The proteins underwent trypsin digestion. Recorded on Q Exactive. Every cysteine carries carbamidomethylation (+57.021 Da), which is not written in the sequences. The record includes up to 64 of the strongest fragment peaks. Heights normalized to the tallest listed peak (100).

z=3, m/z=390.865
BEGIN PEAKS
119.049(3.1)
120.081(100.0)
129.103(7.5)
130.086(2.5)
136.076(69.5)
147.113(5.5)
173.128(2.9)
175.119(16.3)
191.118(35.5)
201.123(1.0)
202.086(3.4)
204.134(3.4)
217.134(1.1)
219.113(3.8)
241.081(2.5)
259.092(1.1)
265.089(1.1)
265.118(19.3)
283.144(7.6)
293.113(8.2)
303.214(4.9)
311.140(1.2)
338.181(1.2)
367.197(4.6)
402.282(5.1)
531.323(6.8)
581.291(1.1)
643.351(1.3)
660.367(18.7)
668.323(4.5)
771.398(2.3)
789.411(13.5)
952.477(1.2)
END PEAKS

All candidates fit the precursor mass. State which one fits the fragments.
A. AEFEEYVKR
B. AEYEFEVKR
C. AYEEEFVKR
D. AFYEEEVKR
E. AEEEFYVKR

Answer: D (AFYEEEVKR). How many b and y ions match? 3 for A, 4 for B, 3 for C, 8 for D and 3 for E.

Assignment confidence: 99%
Peak identities: 120.081 -> immonium F, 136.076 -> immonium Y, 191.118 -> a2, 265.118 -> YE-CO internal, 660.367 -> y5, 175.119 -> y1, 789.411 -> y6, 293.113 -> YE internal, 283.144 -> FY-CO internal, 531.323 -> y4, 402.282 -> y3, 303.214 -> y2, 219.113 -> b2, 241.081 -> EE-H2O internal, 771.398 -> y6-H2O, 952.477 -> y7, 311.140 -> FY internal, 259.092 -> EE internal